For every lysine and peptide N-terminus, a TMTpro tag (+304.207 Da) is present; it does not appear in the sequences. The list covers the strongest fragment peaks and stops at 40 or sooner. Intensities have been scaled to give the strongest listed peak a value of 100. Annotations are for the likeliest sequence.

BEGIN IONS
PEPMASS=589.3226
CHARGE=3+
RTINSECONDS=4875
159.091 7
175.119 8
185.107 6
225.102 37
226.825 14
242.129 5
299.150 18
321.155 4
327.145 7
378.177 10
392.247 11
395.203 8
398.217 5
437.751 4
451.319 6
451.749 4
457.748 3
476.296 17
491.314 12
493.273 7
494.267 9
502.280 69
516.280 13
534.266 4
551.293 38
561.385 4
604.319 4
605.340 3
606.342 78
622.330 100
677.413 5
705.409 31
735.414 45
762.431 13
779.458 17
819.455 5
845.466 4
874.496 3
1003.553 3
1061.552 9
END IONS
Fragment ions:
- y1 +R, 175.12
- y3 +GY, 395.20
- y4 +V, 494.27
- y5 +G, 551.29
- y6 +A, 622.33
- y7 +I, 735.41
- y10 +GT(-h2o)W, 1061.55
- b1 +S, 392.25
- b2 +V, 491.31
- b3 +D, 606.34
- b4 +V, 705.41
- b5 +G, 762.43
- b6 +T(-h2o), 845.47
- y2-NH3, 321.16
- y3-NH3, 378.18
- y5-NH3, 534.27
- a4, 677.41
- int GT(-h2o)W, 327.15
- Imm-W, 159.09
Rank 1: SVDVGT(-h2o)WIAGVGYR 90%
Modified residues: dehydration on T6
Formula: C75[13C]7H125N19[15N]2O22
Precursor mass error: -1.4 ppm
Share of listed intensity explained: 62%
Neutral mass: 1764.946 Da
Order not shown by the fragments: G12-Y13

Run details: Proteins were digested with trypsin. For these measurements the instrument was Orbitrap Fusion Lumos.